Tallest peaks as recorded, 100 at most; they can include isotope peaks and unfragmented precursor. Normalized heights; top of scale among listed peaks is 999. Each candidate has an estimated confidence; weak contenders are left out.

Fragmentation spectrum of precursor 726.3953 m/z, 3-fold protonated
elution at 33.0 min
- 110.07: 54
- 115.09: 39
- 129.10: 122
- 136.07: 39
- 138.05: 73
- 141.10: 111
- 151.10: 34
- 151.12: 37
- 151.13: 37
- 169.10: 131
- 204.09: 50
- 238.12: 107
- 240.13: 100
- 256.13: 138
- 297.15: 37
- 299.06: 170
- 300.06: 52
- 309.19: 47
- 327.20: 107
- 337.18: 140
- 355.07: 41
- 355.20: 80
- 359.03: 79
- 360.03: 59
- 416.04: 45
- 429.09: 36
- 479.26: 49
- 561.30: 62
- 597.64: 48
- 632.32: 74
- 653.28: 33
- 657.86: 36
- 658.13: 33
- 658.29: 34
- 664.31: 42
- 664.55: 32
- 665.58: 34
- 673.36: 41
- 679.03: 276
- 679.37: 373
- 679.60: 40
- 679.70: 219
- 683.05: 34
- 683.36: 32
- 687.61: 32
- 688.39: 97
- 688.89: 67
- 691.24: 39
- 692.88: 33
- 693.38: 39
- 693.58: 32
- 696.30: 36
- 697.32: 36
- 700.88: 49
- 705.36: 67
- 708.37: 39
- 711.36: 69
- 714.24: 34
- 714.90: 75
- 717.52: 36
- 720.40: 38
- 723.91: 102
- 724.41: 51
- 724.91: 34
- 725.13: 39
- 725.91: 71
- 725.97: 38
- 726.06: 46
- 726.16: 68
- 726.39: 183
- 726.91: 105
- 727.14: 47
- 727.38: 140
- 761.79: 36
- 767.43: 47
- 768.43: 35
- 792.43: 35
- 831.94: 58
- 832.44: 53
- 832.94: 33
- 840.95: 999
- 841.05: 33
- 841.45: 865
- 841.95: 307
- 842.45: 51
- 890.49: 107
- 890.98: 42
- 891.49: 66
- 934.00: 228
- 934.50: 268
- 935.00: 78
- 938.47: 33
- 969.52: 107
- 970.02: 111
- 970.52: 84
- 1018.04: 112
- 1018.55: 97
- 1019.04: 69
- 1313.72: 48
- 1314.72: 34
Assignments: [(632.32, "y6"), (1313.72, "y12"), (692.88, "y13²⁺"), (792.43, "y15²⁺"), (840.95, "y16²⁺"), (890.49, "y17²⁺"), (934.00, "y18²⁺"), (969.52, "y19²⁺"), (1018.04, "y20²⁺"), (679.03, "y20³⁺"), (240.13, "b3"), (831.94, "y16-H2O²⁺"), (479.26, "b6-H2O"), (115.09, "a2"), (726.39, "precursor³⁺"), (238.12, "int. PAS-H2O"), (256.13, "int. PAS"), (297.15, "int. PAQ"), (309.19, "int. PTK-H2O"), (327.20, "int. PTK"), (355.20, "int. PASV"), (679.37, "y20³⁺ isotope"), (679.70, "y20³⁺ 2nd isotope"), (693.38, "y13²⁺ isotope"), (841.45, "y16²⁺ isotope"), (841.95, "y16²⁺ 2nd isotope"), (842.45, "y16²⁺ 3rd isotope"), (890.98, "y17²⁺ isotope"), (891.49, "y17²⁺ 2nd isotope"), (934.50, "y18²⁺ isotope"), (935.00, "y18²⁺ 2nd isotope"), (970.02, "y19²⁺ isotope"), (970.52, "y19²⁺ 2nd isotope"), (1018.55, "y20²⁺ isotope"), (1019.04, "y20²⁺ 2nd isotope"), (1314.72, "y12 isotope")]
Leading candidate: AAPASVPAQAPKRTQAPTKASE
Match confidence: very high, 99%
Elemental formula: C93H157N29O31
Error: +1.9 ppm
Intensity explained: 61%
Cleavages seen: 9 of 21
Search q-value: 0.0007
Taxon: Homo sapiens
Precursor neutral mass: 2176.164 Da
Order not shown by the fragments: A8-Q9, P11-A16, P17-E22

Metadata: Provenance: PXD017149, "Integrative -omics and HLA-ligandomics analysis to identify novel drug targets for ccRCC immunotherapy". Species of origin: Homo sapiens. Sample conditions: material: tumor tissue; clinical group: clear cell renal cell carcinoma; extract: HLA class II peptides (Tü39 and L243 immunoprecipitation). Enzyme field: none; sample not digested. Tandem mass spectra were obtained on LTQ Orbitrap by means of HCD fragmentation.